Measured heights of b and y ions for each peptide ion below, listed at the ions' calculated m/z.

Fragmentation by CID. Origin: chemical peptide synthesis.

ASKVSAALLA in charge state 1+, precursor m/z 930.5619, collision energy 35
386.2398 : 2 [b4]
473.2718 : 2 [b5]
544.3090 : 5 [b6]
615.3461 : 9 [b7]
728.4301 : 39 [b8]
772.4927 : 2 [y8]
841.5142 : 100 [b9]
859.5247 : 1 [y9]

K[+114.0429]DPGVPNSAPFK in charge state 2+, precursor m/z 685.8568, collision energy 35
358.1721 : 36 [b2]
391.2340 : 8 [y3]
455.2249 : 2 [b3]
462.2711 : 2 [y4]
507.2744 : 5 [y10²⁺]
512.2463 : 3 [b4]
549.3031 : 1 [y5]
564.7878 : 1 [y11²⁺]
611.3148 : 53 [b5]
612.8040 : 13 [b11²⁺]
663.3461 : 4 [y6]
760.3988 : 67 [y7]
822.4105 : 1 [b7]
859.4672 : 2 [y8]
909.4424 : 1 [b8]
916.4887 : 2 [y9]
980.4796 : 10 [b9]
1013.5414 : 100 [y10]
1128.5684 : 2 [y11]
1224.6007 : 2 [b11]

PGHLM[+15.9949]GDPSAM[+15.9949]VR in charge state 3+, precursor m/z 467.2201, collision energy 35
175.1190 : 1 [y1]
274.1874 : 2 [y2]
276.6336 : 6 [b5²⁺]
290.1496 : 2 [y5²⁺]
292.1404 : 2 [b3]
338.6760 : 71 [y6²⁺]
362.6578 : 100 [b7²⁺]
396.1895 : 3 [y7²⁺]
405.2245 : 4 [b4]
411.1842 : 3 [b8²⁺]
421.2228 : 5 [y3]
424.7002 : 1 [y8²⁺]
454.7002 : 15 [b9²⁺]
490.2187 : 3 [b10²⁺]
492.2599 : 11 [y4]
498.2179 : 3 [y9²⁺]
552.2599 : 2 [b5]
554.7599 : 3 [y10²⁺]
563.7365 : 2 [b11²⁺]
579.2919 : 10 [y5]
609.2814 : 2 [b6]
613.2706 : 1 [b12²⁺]
676.3447 : 36 [y6]
724.3083 : 31 [b7]
848.3931 : 1 [y8]

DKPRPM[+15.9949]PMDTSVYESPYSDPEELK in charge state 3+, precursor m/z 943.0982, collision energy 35
371.1892 : 2 [b6²⁺]
389.2395 : 1 [y3]
485.2359 : 2 [b8²⁺]
497.2831 : 2 [b4]
518.2820 : 1 [y4]
539.2586 : 7 [y9²⁺]
542.7493 : 7 [b9²⁺]
582.7746 : 6 [y10²⁺]
593.2732 : 5 [b10²⁺]
615.3348 : 55 [y5]
636.7892 : 7 [b11²⁺]
647.2959 : 1 [y11²⁺]
686.3234 : 26 [b12²⁺]
728.8276 : 3 [y12²⁺]
730.3618 : 11 [y6]
741.3712 : 1 [b6]
767.8550 : 31 [b13²⁺]
778.3618 : 3 [y13²⁺]
817.3938 : 11 [y7]
821.8777 : 2 [y14²⁺]
832.3763 : 70 [b14²⁺]
838.4240 : 1 [b7]
872.4016 : 3 [y15²⁺]
875.8924 : 92 [b15²⁺]
924.4188 : 7 [b16²⁺]
969.4645 : 2 [b8]
980.4571 : 8 [y8]
1005.9504 : 10 [b17²⁺]
1049.4664 : 11 [b18²⁺]
1077.5099 : 100 [y9]
1084.4915 : 8 [b9]
1106.9799 : 74 [b19²⁺]
1164.5419 : 62 [y10]
1166.0057 : 34 [y20²⁺]
1185.5391 : 2 [b10]
1220.0276 : 4 [b21²⁺]
1244.0564 : 1 [y21²⁺]
1272.5712 : 2 [b11]
1284.5488 : 19 [b22²⁺]
1292.5828 : 15 [y22²⁺]
1293.5845 : 30 [y11]
1341.0909 : 10 [b23²⁺]
1371.6395 : 7 [b12]
1456.6478 : 28 [y12]
1534.7029 : 2 [b13]
1555.7162 : 3 [y13]
1642.7483 : 2 [y14]
1663.7455 : 3 [b14]
1743.7959 : 3 [y15]
1750.7775 : 2 [b15]

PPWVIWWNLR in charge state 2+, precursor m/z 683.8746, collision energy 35
288.2030 : 2 [y2]
381.1921 : 13 [b3]
402.2459 : 9 [y3]
480.2605 : 30 [b4]
586.8218 : 4 [y8²⁺]
588.3253 : 38 [y4]
593.3446 : 26 [b5]
635.3482 : 61 [y9²⁺]
774.4045 : 92 [y5]
779.4239 : 10 [b6]
887.4886 : 100 [y6]
965.5032 : 4 [b7]
986.5571 : 59 [y7]
1079.5461 : 3 [b8]
1172.6364 : 31 [y8]
1192.6302 : 3 [b9]
1269.6891 : 19 [y9]

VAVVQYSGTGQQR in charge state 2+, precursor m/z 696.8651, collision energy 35
270.1812 : 20 [b3]
303.1775 : 20 [y2]
367.1830 : 2 [y7²⁺]
369.2496 : 23 [b4]
431.2361 : 19 [y3]
448.7147 : 6 [y8²⁺]
488.2576 : 49 [y4]
497.3082 : 31 [b5]
512.7440 : 12 [y9²⁺]
562.2782 : 27 [y10²⁺]
589.3052 : 50 [y5]
611.8124 : 38 [y11²⁺]
646.3267 : 94 [y6]
647.3309 : 49 [y12²⁺]
660.3715 : 54 [b6]
733.3588 : 91 [y7]
747.4036 : 30 [b7]
804.4250 : 13 [b8]
896.4221 : 100 [y8]
905.4727 : 22 [b9]
962.4942 : 50 [b10]
1024.4806 : 85 [y9]
1090.5527 : 21 [b11]
1123.5491 : 25 [y10]
1218.6113 : 14 [b12]
1222.6174 : 5 [y11]

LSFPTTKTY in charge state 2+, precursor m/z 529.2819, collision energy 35
182.0812 : 8 [y1]
201.1234 : 8 [b2]
283.1288 : 6 [y2]
348.1918 : 5 [b3]
355.6896 : 9 [y6²⁺]
411.2238 : 2 [y3]
429.2238 : 100 [y7²⁺]
438.7449 : 4 [b8²⁺]
445.2445 : 2 [b4]
472.7398 : 3 [y8²⁺]
512.2715 : 16 [y4]
613.3192 : 3 [y5]
647.3399 : 1 [b6]
710.3719 : 50 [y6]
775.4349 : 4 [b7]
857.4404 : 8 [y7]
876.4825 : 7 [b8]

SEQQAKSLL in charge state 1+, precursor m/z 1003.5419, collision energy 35
345.1405 : 4 [b3]
460.3130 : 16 [y4]
473.1991 : 9 [b4]
531.3501 : 9 [y5]
544.2361 : 55 [b5]
672.3311 : 10 [b6]
759.3632 : 50 [b7]
787.4672 : 7 [y7]
872.4472 : 100 [b8]

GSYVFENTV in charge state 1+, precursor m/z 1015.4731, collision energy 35
407.1925 : 3 [b4]
462.2195 : 3 [y4]
554.2609 : 10 [b5]
609.2878 : 27 [y5]
683.3035 : 33 [b6]
708.3563 : 15 [y6]
797.3464 : 24 [b7]
871.4196 : 6 [y7]
898.3941 : 100 [b8]

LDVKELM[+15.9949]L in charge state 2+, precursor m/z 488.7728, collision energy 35
228.6445 : 3 [b4²⁺]
229.1183 : 28 [b2]
279.1373 : 16 [y2]
328.1867 : 8 [b3]
374.7173 : 21 [y6²⁺]
392.2214 : 5 [y3]
423.2255 : 100 [b7²⁺]
432.2308 : 21 [y7²⁺]
456.2816 : 39 [b4]
521.2640 : 2 [y4]
585.3243 : 4 [b5]
649.3589 : 27 [y5]
698.4083 : 22 [b6]
748.4274 : 53 [y6]
845.4437 : 39 [b7]
863.4543 : 12 [y7]